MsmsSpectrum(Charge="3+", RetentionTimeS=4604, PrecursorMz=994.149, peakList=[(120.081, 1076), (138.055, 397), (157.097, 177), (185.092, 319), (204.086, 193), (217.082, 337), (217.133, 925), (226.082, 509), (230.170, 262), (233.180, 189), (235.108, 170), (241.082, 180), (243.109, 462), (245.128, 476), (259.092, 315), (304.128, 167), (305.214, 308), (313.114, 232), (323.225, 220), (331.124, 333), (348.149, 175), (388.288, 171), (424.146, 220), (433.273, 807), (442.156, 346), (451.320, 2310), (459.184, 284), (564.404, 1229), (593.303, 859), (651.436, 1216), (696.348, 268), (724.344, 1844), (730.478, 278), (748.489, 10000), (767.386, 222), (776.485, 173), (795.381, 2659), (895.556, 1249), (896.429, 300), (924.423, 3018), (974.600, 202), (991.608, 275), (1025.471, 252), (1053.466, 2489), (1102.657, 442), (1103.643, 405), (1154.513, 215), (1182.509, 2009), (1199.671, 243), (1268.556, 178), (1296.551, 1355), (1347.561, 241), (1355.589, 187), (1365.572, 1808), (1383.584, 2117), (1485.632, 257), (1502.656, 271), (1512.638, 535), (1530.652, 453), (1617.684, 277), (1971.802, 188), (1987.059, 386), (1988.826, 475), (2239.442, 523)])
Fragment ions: 120.081 imm F; 157.097 internal-PS-CO; 185.092 internal-PS; 217.082 internal-SE; 217.133 internal-PF-CO; 235.108 internal-SF; 241.082 internal-EE-H2O; 243.109 internal-NQ; 245.128 internal-PF; 259.092 internal-EE; 305.214 whole tag; 313.114 internal-ENS-H2O; 331.124 internal-ENS; 433.273 b1; 451.320 y1; 459.184 internal-SENQ; 564.404 y2; 593.303 b2; 651.436 y3; 696.348 a3; 724.344 b3; 730.478 y4-H2O; 748.489 y4; 767.386 a4; 795.381 b4; 895.556 y5; 896.429 a5; 924.423 b5; 974.600 y6-H2O; 1025.471 a6; 1053.466 b6; 1102.657 y7-H2O; 1103.643 y7-NH3; 1154.513 a7; 1182.509 b7; 1268.556 a8; 1296.551 b8; 1355.589 a9; 1365.572 b9-H2O; 1383.584 b9; 1502.656 a10; 1512.638 b10-H2O; 1530.652 b10; 1617.684 b11; 1971.802 b14-NH3; 1988.826 b14
Match: (tmtpro)-QC(cam)MAEEENSFSENQPFPSLK(tmtpro)
Est. probability: 0.99
Competing matches: none
Modifications: a TMTpro tag on the N-terminus, carbamidomethylation on C2 and a TMTpro tag on K20
Calculated monoisotopic mass: 2979.4240 Da
Bond coverage: 17 of 19
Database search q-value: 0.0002

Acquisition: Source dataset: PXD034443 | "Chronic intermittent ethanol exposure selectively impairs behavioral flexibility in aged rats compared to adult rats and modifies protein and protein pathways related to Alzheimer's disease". The sample is from Rattus norvegicus. Sample conditions: material: hippocampus; time: aged (70 weeks old at start); tmt mix: ethanol gavage and water gavage rats; fraction: 20. Digestion was done with trypsin. The spectra were recorded on Q Exactive HF.